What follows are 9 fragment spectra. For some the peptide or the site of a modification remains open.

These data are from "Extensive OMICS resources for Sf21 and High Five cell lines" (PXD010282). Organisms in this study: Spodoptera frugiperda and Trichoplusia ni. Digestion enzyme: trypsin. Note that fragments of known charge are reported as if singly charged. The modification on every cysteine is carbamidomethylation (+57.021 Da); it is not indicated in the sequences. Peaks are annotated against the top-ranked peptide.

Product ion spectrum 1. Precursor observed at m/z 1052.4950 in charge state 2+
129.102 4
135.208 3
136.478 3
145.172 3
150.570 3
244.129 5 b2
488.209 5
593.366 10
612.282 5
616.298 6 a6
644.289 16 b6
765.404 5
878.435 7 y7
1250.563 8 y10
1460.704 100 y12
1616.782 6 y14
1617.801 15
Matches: {"KDEN(deam)GVPINEENFEEAIR": "very likely, 85%"}

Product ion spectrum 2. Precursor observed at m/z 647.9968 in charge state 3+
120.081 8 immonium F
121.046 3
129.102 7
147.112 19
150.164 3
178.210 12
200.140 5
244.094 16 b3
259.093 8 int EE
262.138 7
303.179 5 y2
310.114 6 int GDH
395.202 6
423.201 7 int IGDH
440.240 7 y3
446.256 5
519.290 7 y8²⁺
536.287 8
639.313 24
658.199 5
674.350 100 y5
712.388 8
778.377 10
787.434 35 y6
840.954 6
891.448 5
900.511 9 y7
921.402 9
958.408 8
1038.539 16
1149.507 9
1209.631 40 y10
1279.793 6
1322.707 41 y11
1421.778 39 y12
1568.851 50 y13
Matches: {"GGEEFVIGDHLLPHHQR as its M+1 isotope": "near certain, 99%"}

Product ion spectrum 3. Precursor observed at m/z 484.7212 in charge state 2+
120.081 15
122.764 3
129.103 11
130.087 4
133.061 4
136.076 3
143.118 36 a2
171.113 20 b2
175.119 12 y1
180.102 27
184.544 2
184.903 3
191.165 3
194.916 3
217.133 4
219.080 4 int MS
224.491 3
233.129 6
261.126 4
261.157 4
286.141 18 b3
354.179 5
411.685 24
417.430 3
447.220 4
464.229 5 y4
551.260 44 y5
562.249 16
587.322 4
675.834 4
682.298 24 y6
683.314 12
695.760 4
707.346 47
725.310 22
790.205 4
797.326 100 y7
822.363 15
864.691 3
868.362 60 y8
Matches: {"VADMSSMAR as its M+1 isotope": "near certain, 99%"}

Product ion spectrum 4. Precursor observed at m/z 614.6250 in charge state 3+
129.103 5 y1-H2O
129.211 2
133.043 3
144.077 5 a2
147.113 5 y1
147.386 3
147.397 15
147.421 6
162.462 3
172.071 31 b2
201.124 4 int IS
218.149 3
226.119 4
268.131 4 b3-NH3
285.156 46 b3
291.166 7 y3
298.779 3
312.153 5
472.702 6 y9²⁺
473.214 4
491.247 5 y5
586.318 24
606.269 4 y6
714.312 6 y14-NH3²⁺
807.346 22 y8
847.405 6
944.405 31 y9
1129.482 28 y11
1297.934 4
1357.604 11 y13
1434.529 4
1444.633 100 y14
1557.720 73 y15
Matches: {"NGLISEVGQHSNN(deam)AEGSK": "very likely, 90%", "NGLISEVGQHSN(deam)NAEGSK": "long shot, 5%"}

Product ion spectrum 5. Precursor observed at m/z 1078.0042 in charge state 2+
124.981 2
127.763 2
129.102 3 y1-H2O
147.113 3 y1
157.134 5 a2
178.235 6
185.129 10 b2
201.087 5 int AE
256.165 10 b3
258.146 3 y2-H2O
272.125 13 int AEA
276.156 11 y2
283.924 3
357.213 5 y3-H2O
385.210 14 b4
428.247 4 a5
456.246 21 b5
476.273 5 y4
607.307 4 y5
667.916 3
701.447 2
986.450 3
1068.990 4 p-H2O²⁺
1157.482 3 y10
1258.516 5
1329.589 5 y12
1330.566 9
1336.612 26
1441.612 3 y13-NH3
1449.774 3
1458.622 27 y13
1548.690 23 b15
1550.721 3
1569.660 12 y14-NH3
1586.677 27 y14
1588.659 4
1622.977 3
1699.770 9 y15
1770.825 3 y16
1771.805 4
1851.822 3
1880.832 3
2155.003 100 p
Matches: {"ALAEAIQEATAMNPDMTVEK + a sodium ion in place of a proton (+21.982 Da) (site open)": "very likely, 90%"}

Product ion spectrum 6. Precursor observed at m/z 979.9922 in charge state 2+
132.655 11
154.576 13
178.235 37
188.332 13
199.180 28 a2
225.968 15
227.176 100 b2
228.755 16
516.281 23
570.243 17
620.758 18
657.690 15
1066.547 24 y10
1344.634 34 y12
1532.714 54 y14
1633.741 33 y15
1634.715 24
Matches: {"ILVTGMYDSVAPLTEAEK and a sodium ion in place of a proton (+21.982 Da), position not fixed by the fragments": "toss-up, 40%"}

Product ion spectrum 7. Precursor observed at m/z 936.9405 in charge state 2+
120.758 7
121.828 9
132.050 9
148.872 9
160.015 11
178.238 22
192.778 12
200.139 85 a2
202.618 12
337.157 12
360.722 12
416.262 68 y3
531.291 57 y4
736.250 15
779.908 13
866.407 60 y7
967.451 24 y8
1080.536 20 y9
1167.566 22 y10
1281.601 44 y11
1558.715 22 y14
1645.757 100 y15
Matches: {"NISGGYNSLTGYDN(deam)QIR": "very likely, 95%"}

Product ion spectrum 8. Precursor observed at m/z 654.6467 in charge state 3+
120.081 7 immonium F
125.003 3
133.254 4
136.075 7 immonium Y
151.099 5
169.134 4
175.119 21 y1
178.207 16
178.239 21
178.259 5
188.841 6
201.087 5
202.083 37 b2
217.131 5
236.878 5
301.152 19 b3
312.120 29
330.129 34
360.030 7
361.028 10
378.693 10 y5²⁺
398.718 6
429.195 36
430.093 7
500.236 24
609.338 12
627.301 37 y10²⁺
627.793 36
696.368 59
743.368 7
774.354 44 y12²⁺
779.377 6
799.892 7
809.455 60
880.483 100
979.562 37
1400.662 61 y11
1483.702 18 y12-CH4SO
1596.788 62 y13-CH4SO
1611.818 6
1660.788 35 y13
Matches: {"SNVLM(ox)FPLGDDFRYDR as its M+1 isotope": "very likely, 90%"}

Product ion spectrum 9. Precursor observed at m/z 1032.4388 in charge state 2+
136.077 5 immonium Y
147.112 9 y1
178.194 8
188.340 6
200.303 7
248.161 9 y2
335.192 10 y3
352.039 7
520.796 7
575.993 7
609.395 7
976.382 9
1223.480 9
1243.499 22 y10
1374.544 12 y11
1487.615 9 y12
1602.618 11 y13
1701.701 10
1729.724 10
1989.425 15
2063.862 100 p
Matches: {"LAGGYDLMAEYDNMYSTK, carrying a sodium ion in place of a proton (+21.982 Da) at an undetermined site": "toss-up, 40%"}